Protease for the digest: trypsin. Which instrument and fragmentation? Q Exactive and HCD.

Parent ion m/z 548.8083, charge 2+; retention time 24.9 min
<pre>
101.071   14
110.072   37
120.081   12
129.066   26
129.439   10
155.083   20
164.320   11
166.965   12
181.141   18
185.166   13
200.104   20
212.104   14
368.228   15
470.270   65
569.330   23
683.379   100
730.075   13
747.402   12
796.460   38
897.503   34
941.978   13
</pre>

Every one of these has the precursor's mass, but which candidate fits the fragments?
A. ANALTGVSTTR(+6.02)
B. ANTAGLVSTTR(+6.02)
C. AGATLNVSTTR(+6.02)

Answer: C
b and y ions with a match: 3 for A, 3 for B and 8 for C.

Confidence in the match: 99%
Fragment matches: a2 = 101.071, b2 = 129.066, y1 = 181.141, b3 = 200.104, y4 = 470.270, y5 = 569.330, y6 = 683.379, y7 = 796.460, y8 = 897.503